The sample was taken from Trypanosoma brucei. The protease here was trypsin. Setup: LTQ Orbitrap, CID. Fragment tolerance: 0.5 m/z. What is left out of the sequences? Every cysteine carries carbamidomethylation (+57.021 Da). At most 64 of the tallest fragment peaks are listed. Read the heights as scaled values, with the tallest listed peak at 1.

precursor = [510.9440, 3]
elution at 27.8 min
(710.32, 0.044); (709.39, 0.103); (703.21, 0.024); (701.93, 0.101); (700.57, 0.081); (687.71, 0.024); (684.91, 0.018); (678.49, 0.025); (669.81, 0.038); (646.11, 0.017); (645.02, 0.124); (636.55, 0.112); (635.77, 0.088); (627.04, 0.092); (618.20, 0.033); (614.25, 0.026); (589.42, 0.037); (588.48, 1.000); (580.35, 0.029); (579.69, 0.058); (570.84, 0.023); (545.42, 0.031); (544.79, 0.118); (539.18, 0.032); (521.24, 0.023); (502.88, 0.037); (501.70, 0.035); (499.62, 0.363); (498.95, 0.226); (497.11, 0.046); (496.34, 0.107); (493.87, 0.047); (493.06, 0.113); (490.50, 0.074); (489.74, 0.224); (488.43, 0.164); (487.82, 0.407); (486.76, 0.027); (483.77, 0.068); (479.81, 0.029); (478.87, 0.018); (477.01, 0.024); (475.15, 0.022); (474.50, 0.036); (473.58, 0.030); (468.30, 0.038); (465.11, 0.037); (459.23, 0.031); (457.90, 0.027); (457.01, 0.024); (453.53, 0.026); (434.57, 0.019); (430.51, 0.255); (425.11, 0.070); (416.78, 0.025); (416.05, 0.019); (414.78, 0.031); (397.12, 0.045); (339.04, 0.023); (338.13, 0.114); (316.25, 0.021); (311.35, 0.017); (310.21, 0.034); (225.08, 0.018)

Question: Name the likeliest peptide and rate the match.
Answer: ELISNGSDALDKIR 99%

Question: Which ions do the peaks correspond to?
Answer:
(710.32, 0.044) ?; (709.39, 0.103) ?; (703.21, 0.024) ?; (701.93, 0.101) ?; (700.57, 0.081) ?; (687.71, 0.024) ?; (684.91, 0.018) ?; (678.49, 0.025) ?; (669.81, 0.038) ?; (646.11, 0.017) ?; (645.02, 0.124) y_12++; (636.55, 0.112) ?; (635.77, 0.088) ?; (627.04, 0.092) ?; (618.20, 0.033) ?; (614.25, 0.026) b_6; (589.42, 0.037) ?; (588.48, 1.000) y_11++; (580.35, 0.029) ?; (579.69, 0.058) ?; (570.84, 0.023) ?; (545.42, 0.031) ?; (544.79, 0.118) y_10++; (539.18, 0.032) ?; (521.24, 0.023) ?; (502.88, 0.037) ?; (501.70, 0.035) ?; (499.62, 0.363) ?; (498.95, 0.226) ?; (497.11, 0.046) ?; (496.34, 0.107) ?; (493.87, 0.047) ?; (493.06, 0.113) ?; (490.50, 0.074) ?; (489.74, 0.224) ?; (488.43, 0.164) ?; (487.82, 0.407) y_9++; (486.76, 0.027) ?; (483.77, 0.068) ?; (479.81, 0.029) ?; (478.87, 0.018) ?; (477.01, 0.024) ?; (475.15, 0.022) ?; (474.50, 0.036) ?; (473.58, 0.030) ?; (468.30, 0.038) ?; (465.11, 0.037) ?; (459.23, 0.031) ?; (457.90, 0.027) ?; (457.01, 0.024) ?; (453.53, 0.026) ?; (434.57, 0.019) ?; (430.51, 0.255) y_12+++; (425.11, 0.070) ?; (416.78, 0.025) ?; (416.05, 0.019) ?; (414.78, 0.031) ?; (397.12, 0.045) ?; (339.04, 0.023) ?; (338.13, 0.114) b_3-H2O; (316.25, 0.021) ?; (311.35, 0.017) ?; (310.21, 0.034) ?; (225.08, 0.018) ?